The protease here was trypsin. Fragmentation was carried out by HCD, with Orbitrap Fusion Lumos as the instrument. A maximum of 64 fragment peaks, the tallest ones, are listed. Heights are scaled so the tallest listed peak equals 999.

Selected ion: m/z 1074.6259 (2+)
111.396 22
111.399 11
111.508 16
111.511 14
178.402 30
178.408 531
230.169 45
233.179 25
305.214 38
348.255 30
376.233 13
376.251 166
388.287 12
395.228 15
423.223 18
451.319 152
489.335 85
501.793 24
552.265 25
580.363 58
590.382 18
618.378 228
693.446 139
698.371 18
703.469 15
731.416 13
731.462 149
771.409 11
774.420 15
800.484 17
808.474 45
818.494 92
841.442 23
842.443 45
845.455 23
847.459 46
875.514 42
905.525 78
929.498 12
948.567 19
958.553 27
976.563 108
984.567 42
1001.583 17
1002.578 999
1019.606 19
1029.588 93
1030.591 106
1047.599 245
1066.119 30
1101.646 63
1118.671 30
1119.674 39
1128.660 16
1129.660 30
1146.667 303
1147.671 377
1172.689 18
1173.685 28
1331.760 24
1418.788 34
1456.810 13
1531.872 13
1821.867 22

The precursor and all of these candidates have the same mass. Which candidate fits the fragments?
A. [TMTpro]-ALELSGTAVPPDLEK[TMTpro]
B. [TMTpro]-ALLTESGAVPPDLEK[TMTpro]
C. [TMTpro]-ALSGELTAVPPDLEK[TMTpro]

[TMTpro]-ALELSGTAVPPDLEK[TMTpro], choice A.

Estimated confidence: 99%
Fragment matches: y6 = 1002.578, b9 isotope = 1147.671, b9 = 1146.667, b8 = 1047.599, b3 = 618.378, b1 = 376.251, y1 = 451.319, b4 = 731.462, y3 = 693.446, b7 = 976.563, b8-18 isotope = 1030.591, b8-18 = 1029.588, b5 = 818.494, b2 = 489.335, y5 = 905.525, y7 = 1101.646, y2 = 580.363, y4 = 808.474, b6 = 875.514, y6-18 = 984.567, a9 isotope = 1119.674, intact tag = 305.214, parent-17^2+ = 1066.119, a9 = 1118.671, a1 = 348.255, b7-18 = 958.553, internal-PPDLE = 552.265, a7 = 948.567, a8 = 1019.606, a3 = 590.382, y8 = 1172.689, internal-PPDL = 423.223, b5-18 = 800.484, b9-18 = 1128.660, a4 = 703.469